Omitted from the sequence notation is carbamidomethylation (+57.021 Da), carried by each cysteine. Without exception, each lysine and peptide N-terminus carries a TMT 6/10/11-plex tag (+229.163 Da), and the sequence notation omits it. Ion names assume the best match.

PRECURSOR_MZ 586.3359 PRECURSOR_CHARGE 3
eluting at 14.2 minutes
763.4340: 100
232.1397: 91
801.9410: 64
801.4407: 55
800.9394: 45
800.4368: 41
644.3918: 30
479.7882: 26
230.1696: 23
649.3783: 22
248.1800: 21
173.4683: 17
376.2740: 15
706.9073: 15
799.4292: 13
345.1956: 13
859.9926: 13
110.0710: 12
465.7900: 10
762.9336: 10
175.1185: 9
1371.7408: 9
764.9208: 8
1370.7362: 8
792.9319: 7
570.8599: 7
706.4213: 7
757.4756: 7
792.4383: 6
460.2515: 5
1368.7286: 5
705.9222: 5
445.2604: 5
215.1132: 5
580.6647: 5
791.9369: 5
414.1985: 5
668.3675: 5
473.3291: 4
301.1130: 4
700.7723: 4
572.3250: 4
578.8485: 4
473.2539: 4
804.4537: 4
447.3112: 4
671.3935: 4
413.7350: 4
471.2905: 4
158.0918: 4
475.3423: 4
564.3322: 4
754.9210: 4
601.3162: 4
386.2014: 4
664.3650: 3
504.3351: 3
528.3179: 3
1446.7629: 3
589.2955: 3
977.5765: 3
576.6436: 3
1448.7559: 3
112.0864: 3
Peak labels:
R-NH3 immonium 112.0864
y1-NH3 158.0918
y1 175.1185
y2-NH3 215.1132
whole tag 230.1696
y2 232.1397
b1 345.1956
a2 445.2604
y4 460.2515
b2 473.2539
b4++ 479.7882
b5++ 528.3179
y8++ 578.8485
p-NH3+++ 580.6647
y5 589.2955
b3 601.3162
b7++ 649.3783
b8++ 705.9222
b8++ M+1 706.4213
y10++ 706.9073
b9-NH3++ 754.9210
b9++ 763.4340
b10++ 791.9369
b10++ M+1 792.4383
y7 799.4292
Peptide: DQQKPIELDGR - 0.99
Modified residues: only the fixed ones
Precursor mass error: -1.5 ppm
Precursor neutral mass: 1755.986 Da
Residues whose order the peaks leave open: none

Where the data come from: Species of origin: Thermochaetoides thermophila. The proteins underwent trypsin digestion. The instrument in this experiment was Q Exactive Plus; ions were fragmented by HCD.